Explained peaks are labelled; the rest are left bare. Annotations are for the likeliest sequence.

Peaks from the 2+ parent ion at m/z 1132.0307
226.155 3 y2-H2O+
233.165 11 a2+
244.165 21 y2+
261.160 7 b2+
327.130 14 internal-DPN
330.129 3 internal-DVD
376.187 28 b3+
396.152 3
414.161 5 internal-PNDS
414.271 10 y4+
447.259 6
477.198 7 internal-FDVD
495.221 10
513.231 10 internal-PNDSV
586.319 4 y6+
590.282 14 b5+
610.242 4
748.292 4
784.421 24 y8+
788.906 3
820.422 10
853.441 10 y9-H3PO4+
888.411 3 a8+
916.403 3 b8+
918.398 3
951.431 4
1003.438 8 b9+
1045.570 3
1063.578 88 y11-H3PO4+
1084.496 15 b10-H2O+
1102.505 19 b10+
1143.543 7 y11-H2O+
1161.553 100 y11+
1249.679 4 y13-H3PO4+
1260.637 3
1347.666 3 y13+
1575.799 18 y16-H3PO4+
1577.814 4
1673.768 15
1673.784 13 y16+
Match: LFDVDPNDSVPLS(+79.97)PTGDGLPK
How sure: near certain, 99%
Formula: C97H152N23O37P; Monoisotopic mass: 2262.0457 Da; Error: +0.5 ppm; Share of listed intensity explained: 86%; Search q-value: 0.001; Source protein: Uncharacterized protein (A0A913X7T8)

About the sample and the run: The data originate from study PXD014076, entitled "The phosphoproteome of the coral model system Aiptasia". Species sampled: Exaiptasia diaphana. Conditions of this sample: material: whole anemones; extract: TiO2 phosphopeptide enrichment after high pH fractionation. Enzyme used for proteolysis: trypsin. Fragment m/z values are singly charged equivalents where a charge could be assigned, and as recorded otherwise.